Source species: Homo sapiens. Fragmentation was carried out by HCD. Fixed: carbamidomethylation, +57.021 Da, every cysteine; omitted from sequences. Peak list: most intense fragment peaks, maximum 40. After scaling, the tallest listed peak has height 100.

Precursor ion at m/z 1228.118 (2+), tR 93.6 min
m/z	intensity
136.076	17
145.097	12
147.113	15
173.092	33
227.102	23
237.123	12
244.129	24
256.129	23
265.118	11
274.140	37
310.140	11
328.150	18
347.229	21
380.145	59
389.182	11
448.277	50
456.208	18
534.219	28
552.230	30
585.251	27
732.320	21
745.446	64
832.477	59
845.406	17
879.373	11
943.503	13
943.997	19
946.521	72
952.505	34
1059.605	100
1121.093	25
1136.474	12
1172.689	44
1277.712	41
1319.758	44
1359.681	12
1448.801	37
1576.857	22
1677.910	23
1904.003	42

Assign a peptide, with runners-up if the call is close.
* TATYDPETQEFILNSPTVTSIK: near certain, 99%

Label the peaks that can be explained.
[(136.076, "immonium Y"), (145.097, "a2+"), (147.113, "y1+"), (173.092, "b2+"), (227.102, "internal PE"), (237.123, "internal TY-CO"), (256.129, "b3-H2O+"), (265.118, "internal TY"), (274.140, "b3+"), (310.140, "internal PET-H2O"), (328.150, "internal PET"), (347.229, "y3+"), (380.145, "internal TYD"), (448.277, "y4+"), (456.208, "internal PETQ"), (534.219, "b5-H2O+"), (552.230, "b5+"), (585.251, "internal PETQE"), (732.320, "internal PETQEF"), (745.446, "y7+"), (832.477, "y8+"), (879.373, "b8+"), (943.503, "y17-H2O++"), (943.997, "y17-NH3++"), (946.521, "y9+"), (952.505, "y17++"), (1059.605, "y10+"), (1136.474, "b10+"), (1172.689, "y11+"), (1319.758, "y12+"), (1448.801, "y13+"), (1576.857, "y14+"), (1677.910, "y15+"), (1904.003, "y17+")]

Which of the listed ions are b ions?
b2, b3, b5, b8 and b10.

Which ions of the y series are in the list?
y1, y3, y4, y7, y8, y9, y10, y11, y12, y13, y14, y15 and y17.

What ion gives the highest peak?
At m/z 1059.605: y10+, corresponding to the last 10 residues (LNSPTVTSIK), charge 1+.

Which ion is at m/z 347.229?
m/z 347.229: y3+, the last 3 residues (SIK), charge 1+.